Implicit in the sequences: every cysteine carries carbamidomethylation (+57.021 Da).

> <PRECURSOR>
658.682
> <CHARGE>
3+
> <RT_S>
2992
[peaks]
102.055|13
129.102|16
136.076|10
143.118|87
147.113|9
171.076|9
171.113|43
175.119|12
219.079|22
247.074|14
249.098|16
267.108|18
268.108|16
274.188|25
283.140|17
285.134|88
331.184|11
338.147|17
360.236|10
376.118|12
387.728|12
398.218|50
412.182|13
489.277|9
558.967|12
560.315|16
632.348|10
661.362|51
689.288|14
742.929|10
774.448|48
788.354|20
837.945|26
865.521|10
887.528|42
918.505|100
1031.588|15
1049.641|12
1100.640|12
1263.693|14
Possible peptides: {"GLEPGQEYNVLLTAEKGR": "99%"}
Formula: C86H140N24O29
Calculated mass: 1973.0218 Da
Matched intensity: 49%
Protein's organism: Homo sapiens
Order not shown by the fragments: G1-L2, P4-E7, N9-V10, K16-G17
Explained peaks: 102.06 -> immonium E; 136.08 -> immonium Y; 143.12 -> a2; 171.11 -> b2; 175.12 -> y1; 283.14 -> internal PGQ; 331.18 -> y6^2; 360.24 -> y3; 387.73 -> y7^2; 412.18 -> internal EPGQ; 489.28 -> y4; 558.97 -> y15^3; 560.32 -> y5; 661.36 -> y6; 689.29 -> internal PGQEYN; 774.45 -> y7; 837.95 -> y15^2; 887.53 -> y8; 1100.64 -> y10; 1263.69 -> y11

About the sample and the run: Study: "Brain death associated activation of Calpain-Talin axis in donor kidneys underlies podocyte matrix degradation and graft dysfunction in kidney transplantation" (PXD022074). In terms of species, the sample is from Homo sapiens. Sample conditions: run type: fraction series; material: kidney cortex biopsy, pooled; fraction: gel slice 05. For digestion, trypsin was used. The instrument was Q Exactive HF.